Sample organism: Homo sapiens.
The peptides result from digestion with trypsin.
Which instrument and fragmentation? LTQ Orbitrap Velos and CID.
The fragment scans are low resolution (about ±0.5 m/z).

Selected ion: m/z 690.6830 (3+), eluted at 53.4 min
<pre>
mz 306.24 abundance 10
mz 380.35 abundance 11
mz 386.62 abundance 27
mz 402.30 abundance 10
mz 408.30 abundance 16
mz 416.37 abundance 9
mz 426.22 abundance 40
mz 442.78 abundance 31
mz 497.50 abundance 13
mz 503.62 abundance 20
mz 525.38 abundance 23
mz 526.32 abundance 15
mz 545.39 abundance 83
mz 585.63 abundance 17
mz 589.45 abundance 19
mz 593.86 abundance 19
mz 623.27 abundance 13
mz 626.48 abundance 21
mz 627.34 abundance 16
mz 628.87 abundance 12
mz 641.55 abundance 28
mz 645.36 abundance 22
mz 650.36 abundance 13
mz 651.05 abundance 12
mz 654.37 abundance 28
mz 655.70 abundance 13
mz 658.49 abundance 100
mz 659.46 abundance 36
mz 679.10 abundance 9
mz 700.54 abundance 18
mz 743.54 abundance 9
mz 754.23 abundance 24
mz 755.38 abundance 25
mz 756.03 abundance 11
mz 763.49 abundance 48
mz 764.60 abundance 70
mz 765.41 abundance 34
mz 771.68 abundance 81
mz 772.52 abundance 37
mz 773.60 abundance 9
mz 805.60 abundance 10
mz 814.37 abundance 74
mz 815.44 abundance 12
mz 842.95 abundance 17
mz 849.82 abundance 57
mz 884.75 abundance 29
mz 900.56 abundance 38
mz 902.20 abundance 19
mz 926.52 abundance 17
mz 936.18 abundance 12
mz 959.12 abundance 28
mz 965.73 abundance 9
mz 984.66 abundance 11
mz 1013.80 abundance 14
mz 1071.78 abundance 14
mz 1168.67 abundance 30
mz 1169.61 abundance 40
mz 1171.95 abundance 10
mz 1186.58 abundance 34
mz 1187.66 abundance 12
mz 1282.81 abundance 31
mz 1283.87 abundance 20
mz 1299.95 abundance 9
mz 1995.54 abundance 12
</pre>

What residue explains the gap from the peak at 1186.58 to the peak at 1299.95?
Difference 113.37, in line with leucine or isoleucine (L/I) (residue mass 113.08).

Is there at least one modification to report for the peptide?
Modified: yes (oxidation on M16).

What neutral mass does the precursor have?
The calculation (m/z − 1.00728) × 3 returns 2069.027 Da.

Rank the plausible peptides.
1. EAATAVEQEKEILLEM(ox)IH (confidence 0.98)

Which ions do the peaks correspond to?
386.62 y6++ | 416.37 y3 | 426.22 b5-H2O | 442.78 y7++ | 525.38 b6-H2O | 545.39 y4 | 593.86 b11++ | 641.55 b12-H2O++ | 650.36 b12++ | 654.37 b7-H2O | 658.49 y5 | 659.46 y5 M+1 | 763.49 b14++ | 764.60 y12++ | 771.68 y6 | 772.52 y6 M+1 | 814.37 y13++ | 849.82 y14++ | 884.75 y7 | 1013.80 y8 | 1168.67 b11-H2O | 1186.58 b11 | 1187.66 b11 M+1 | 1299.95 b12